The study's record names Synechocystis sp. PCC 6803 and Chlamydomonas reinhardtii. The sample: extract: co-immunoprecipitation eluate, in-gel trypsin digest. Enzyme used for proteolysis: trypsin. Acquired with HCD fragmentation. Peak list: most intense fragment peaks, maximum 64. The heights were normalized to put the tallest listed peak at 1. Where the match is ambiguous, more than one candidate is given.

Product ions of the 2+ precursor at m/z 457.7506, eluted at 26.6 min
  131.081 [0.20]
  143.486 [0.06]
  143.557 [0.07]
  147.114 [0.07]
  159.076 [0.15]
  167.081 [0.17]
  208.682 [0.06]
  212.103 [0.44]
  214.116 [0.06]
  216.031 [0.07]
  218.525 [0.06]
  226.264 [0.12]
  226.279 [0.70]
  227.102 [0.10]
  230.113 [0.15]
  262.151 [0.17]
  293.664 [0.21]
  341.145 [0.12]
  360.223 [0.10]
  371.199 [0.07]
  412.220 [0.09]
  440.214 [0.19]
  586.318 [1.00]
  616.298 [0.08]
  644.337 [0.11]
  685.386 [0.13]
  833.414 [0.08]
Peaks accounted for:
| m/z | ion |
|---|---|
| 147.114 | y1 +K |
| 360.223 | y3 +NV |
| 586.318 | y5 +PE |
| 293.664 | y5 2+ |
| 685.386 | y6 +V |
| 159.076 | b2 +AS |
| 230.113 | b3 +A |
| 212.103 | b3-H2O |
| 131.081 | a2 |
| 227.102 | internal PE |
| 341.145 | internal PEN |
| 440.214 | internal VPEN |
Possible peptides:
- ASAVPENVK (high, 99%)
Chemical formula: C39H67N11O14
Theoretical neutral mass: 913.4869 Da
Mass error: -0.3 ppm
Explained intensity: 59%
Backbone bonds with an ion: 5 of 8
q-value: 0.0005
Observed mass: 913.487 Da
Residues the ladder does not order: A1-S2, P5-E6, N7-V8